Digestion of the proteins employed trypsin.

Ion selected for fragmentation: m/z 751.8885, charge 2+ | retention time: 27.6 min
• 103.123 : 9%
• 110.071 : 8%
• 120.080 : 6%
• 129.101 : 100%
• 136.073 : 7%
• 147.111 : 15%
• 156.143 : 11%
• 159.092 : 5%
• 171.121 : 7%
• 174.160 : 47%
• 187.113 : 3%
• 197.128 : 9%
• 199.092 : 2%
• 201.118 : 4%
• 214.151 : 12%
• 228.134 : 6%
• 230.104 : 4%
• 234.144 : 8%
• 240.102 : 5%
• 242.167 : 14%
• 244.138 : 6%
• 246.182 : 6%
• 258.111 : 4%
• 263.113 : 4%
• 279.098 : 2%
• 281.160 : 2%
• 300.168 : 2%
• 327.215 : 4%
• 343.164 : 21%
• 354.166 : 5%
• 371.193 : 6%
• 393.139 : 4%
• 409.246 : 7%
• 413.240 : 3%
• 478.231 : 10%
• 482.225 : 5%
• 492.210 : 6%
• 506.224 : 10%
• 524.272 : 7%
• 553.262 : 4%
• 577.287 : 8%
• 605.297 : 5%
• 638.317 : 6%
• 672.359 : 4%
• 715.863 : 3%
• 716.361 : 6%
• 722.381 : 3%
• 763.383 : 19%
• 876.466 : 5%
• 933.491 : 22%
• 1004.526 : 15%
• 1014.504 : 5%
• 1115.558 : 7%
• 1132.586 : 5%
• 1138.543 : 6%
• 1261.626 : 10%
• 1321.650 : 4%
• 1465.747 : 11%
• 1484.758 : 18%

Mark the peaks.
147.111 is y1 +K; 234.144 is y2 +S; 577.287 is y5 +DDI; 763.383 is y7 +SV; 876.466 is y8 +I; 933.491 is y9 +G; 1004.526 is y10 +A; 1132.586 is y11 +Q; 1261.626 is y12 +E; 371.193 is b3 +QLE; 129.101 is y1-H2O; 1115.558 is y11-NH3; 354.166 is b3-NH3; 482.225 is b4-NH3; 553.262 is b5-NH3; 722.381 is b7-H2O; 1138.543 is b11-H2O

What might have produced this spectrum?
1) QLEQAGISVDDISK	firm, 99%

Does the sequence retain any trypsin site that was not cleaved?
None present.

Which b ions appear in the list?
b3.

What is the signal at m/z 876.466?
The ion at m/z 876.466 is y8, corresponding to the last 8 residues (ISVDDISK), charge 1+.

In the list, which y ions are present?
y1, y2, y5, y7, y8, y9, y10, y11 and y12.